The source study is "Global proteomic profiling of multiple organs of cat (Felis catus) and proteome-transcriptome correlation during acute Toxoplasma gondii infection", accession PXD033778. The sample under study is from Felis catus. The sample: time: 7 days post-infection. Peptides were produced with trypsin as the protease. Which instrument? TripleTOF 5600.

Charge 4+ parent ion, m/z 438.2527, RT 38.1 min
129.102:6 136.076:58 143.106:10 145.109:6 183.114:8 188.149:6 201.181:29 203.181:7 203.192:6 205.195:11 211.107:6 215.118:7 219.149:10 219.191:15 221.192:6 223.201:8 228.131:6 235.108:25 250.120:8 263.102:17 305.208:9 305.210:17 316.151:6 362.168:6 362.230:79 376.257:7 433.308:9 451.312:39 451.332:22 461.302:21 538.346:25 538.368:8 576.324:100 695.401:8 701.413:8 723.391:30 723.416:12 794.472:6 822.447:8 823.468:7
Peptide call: (itraq8)-GVDFVLNYSK(itraq8), confident
PTMs: an iTRAQ 8-plex tag on the N-terminus and an iTRAQ 8-plex tag on K10; Species: Felis catus; Residues whose order the peaks leave open: L6-N7
Explained peaks: b3 = 576.324, b1 = 362.230, Y immonium = 136.076, y1 = 451.312, b4 = 723.391, y2 = 538.346, int(DF-CO) = 235.108, b2 = 461.302, int(DF) = 263.102, cleaved tag = 305.210, a2 = 433.308, y3 = 701.413, a4 = 695.401, b5 = 822.447, int(VDF) = 362.168, int(LN) = 228.131